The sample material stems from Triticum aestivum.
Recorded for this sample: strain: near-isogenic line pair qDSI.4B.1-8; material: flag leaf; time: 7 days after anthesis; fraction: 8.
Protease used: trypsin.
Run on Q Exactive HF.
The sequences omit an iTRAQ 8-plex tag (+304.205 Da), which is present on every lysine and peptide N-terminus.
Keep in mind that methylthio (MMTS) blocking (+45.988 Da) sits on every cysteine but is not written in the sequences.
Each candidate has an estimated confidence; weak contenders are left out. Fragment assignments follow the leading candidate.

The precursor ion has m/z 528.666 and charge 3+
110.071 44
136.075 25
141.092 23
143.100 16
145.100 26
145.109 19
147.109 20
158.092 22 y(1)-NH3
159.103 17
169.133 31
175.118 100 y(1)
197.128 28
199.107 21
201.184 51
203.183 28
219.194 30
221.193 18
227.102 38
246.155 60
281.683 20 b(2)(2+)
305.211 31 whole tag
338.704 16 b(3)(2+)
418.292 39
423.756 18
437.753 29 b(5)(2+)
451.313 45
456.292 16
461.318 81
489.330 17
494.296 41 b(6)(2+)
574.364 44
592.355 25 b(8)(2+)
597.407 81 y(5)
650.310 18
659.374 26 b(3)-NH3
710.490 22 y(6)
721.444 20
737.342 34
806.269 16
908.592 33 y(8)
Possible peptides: {"TRNPTLPVLIR": "99%"}
Mods: only the fixed ones
Elemental formula: C64[13C]7H126N21[15N]O18
Theoretical neutral mass: 1582.9826 Da
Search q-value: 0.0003
Measured neutral mass: 1582.976 Da
Order taken from the database: T1-R2, P4-T5, P7-V8